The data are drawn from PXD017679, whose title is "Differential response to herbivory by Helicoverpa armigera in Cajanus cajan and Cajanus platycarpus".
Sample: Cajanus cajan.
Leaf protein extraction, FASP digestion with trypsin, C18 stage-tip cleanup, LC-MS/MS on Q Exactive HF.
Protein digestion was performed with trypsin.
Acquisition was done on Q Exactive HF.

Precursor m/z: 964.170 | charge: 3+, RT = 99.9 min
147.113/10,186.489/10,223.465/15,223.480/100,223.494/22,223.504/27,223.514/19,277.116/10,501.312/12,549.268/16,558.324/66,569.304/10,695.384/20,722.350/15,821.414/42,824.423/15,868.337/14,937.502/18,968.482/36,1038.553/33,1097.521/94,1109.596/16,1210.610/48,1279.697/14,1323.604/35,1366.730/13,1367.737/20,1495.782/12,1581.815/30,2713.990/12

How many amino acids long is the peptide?
Length: 27 residues.

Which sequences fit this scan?
EIVHNEVFELVSGASGLATIEHPSNLK 99%

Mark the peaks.
b9 1097.521, y5 558.324, b10 1210.610, b7 821.414, b8 968.482, y9 1038.553, y16 1581.815, y6 695.384, y13 13C 1367.737, y8 937.502, b9²⁺ 549.268, y10 1109.596, y7 824.423, b6 722.350, y12 1279.697, y13 1366.730, int. FE 277.116, y1 147.113

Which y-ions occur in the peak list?
y1, y5, y6, y7, y8, y9, y10, y12, y13 and y16.

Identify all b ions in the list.
b6, b7, b8, b9 and b10.

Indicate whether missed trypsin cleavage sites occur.
Count: 0.